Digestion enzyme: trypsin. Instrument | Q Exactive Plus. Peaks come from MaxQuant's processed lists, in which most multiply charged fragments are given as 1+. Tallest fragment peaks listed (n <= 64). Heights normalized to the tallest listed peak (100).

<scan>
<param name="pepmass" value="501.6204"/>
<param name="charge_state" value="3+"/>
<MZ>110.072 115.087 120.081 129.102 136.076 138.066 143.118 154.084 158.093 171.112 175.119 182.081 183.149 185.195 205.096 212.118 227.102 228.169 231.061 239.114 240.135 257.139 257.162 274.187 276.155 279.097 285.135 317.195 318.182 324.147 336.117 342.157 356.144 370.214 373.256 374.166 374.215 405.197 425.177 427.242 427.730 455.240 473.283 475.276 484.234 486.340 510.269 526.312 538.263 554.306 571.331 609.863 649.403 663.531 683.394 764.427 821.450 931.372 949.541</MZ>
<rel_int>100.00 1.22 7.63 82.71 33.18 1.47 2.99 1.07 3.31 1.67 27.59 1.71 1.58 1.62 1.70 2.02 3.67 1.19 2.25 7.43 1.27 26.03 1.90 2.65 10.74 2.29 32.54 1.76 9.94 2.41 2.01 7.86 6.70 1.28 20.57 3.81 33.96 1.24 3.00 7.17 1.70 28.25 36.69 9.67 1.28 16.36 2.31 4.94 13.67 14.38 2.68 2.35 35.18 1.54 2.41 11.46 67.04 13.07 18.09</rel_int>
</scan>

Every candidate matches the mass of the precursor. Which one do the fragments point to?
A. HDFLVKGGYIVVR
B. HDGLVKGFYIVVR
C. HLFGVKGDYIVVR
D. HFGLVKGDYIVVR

Answer: D, HFGLVKGDYIVVR.

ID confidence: 0.99
What each peak is: 110.072 imm. H, 821.450 y7, 649.403 y5, 136.076 imm. Y, 285.135 b2, 455.240 b4, 175.119 y1, 257.139 a2, 373.256 y3, 949.541 y8, 486.340 y4, 554.306 b5, 764.427 y6, 318.182 internal FGL, 475.276 y8^2, 342.157 b3, 120.081 imm. F, 427.242 a4, 526.312 a5, 158.093 y1-NH3, 143.118 internal GL-CO, 274.187 y2, 324.147 b3-H2O, 683.394 y12^2, 609.863 y11^2, 279.097 internal DY, 336.117 internal GDY, 257.162 y2-NH3, 205.096 internal FG, 427.730 b8^2, 171.112 internal GL, 370.214 b7^2, 228.169 internal VK